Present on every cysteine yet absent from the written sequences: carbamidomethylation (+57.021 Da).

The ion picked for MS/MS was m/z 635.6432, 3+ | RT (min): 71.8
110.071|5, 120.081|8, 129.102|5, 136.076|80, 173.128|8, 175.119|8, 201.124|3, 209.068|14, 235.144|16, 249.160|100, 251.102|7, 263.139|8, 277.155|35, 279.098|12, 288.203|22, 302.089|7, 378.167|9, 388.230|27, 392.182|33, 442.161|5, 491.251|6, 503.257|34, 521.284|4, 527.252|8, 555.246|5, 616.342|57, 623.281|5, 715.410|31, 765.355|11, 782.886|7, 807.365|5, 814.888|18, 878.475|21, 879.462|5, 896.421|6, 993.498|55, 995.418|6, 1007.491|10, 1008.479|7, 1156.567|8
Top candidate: LYVGNLHINM[Oxidation]SEDDLR 0.90
PTMs: oxidation on M10
Chemical formula: C81H129N23O28S
Share of listed intensity explained: 45%
Bond coverage: 7 of 15
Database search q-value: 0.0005
Residues whose order the peaks leave open: G4-L6, H7-I8, N9-D14
Annotation: 249.160 a(2); 136.076 immonium Y; 277.155 b(2); 288.203 y(2); 814.888 y(14)^2; 235.144 int(YV-CO); 765.355 y(13)^2; 175.119 y(1); 263.139 int(YV); 782.886 y(14)-CH4SO^2; 896.421 y(15)^2; 995.418 y(8); 110.071 immonium H; 623.281 y(10)^2

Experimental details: Source organism: Arabidopsis thaliana. Digestion enzyme: trypsin. How were the spectra acquired? On Q Exactive HF, using HCD.